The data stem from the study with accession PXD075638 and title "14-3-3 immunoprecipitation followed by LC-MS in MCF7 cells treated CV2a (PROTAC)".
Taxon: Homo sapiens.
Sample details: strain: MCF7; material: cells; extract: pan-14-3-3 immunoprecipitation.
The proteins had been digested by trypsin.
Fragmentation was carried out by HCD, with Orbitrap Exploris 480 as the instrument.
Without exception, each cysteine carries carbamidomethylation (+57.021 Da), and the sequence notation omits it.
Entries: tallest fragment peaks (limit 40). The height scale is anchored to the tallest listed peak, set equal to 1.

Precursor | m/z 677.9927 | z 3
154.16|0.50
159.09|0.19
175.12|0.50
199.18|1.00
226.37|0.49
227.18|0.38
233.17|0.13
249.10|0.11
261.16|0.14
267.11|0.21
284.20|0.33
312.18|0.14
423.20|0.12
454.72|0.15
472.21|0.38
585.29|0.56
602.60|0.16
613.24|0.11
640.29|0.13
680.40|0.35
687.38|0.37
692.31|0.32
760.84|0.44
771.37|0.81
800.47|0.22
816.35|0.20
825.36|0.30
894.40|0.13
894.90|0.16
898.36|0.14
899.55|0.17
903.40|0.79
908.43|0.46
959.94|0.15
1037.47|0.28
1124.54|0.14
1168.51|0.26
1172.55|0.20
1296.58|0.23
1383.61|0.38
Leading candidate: LLGVEHSQMEHWLCHR
Certainty: secure
Formula: C88H134N28O24S2
Theoretical neutral mass: 2030.9567 Da
Matched intensity: 76%
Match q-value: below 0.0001
Protein: Unconventional myosin-Vb (MYO5B, Q9ULV0)
Organism: Homo sapiens
Measured neutral mass: 2030.956 Da
Annotation:
m/z 175.12: y1
m/z 312.18: y2
m/z 472.21: y3
m/z 585.29: y4
m/z 771.37: y5
m/z 908.43: y6
m/z 454.72: y6^2
m/z 1037.47: y7
m/z 1168.51: y8
m/z 1296.58: y9
m/z 1383.61: y10
m/z 692.31: y10^2
m/z 760.84: y11^2
m/z 825.36: y12^2
m/z 903.40: y14^2
m/z 602.60: y14^3
m/z 959.94: y15^2
m/z 227.18: b2
m/z 284.20: b3
m/z 1124.54: b10
m/z 816.35: y12-18^2
m/z 894.40: y14-18^2
m/z 894.90: y14-17^2
m/z 199.18: a2
m/z 249.10: int EH-18
m/z 267.11: int EH
m/z 423.20: int GVEH
m/z 159.09: immonium W